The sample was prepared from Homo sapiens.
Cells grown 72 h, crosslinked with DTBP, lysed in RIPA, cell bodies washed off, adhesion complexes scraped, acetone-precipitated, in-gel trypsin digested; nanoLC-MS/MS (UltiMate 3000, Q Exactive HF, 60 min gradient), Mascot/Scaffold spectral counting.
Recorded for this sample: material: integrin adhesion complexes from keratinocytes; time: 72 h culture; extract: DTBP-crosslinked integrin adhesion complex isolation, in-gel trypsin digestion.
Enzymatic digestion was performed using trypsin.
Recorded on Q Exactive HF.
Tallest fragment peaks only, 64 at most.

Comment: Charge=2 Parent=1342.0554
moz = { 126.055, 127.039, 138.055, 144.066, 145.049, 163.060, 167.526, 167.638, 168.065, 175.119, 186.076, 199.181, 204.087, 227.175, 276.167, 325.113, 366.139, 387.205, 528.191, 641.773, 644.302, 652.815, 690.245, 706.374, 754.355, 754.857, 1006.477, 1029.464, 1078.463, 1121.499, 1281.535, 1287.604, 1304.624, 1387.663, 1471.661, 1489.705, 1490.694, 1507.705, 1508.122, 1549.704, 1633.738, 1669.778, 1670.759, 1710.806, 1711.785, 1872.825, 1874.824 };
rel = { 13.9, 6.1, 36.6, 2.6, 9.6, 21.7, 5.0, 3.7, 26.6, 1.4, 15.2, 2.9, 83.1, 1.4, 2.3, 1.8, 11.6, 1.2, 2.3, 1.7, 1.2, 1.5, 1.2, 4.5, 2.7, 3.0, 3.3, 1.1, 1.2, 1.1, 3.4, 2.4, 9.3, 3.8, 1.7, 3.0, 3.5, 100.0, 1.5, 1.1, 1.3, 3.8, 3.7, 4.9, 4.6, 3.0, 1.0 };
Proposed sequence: ILC(+57.02)DNADN(+1378.48)ITR
Reliability: very likely
Chemical formula: C104H175N19O60S; Precursor error: +0.6 ppm; Explained intensity: 73%; Bond coverage: 4 of 10; Protein: Peroxidasin homolog (PXDN, Q92626); Taxon: Homo sapiens; Measured neutral mass: 2682.096 Da; Residues the ladder does not order: D4-I9
Fragment ions:
138.055 oxonium HexNAc fragment
144.066 oxonium HexNAc fragment
168.065 oxonium HexNAc-2H2O
175.119 y1
186.076 oxonium HexNAc-H2O
199.181 a2
204.087 oxonium HexNAc
227.175 b2
276.167 y2
366.139 oxonium HexHexNAc
387.205 b3
528.191 oxonium Hex2HexNAc
652.815 Y0 2+
754.355 Y1 2+
754.857 Y1 2+ isotope
1029.464 b9
1078.463 y9
1304.624 Y0
1507.705 Y1
1872.825 Y3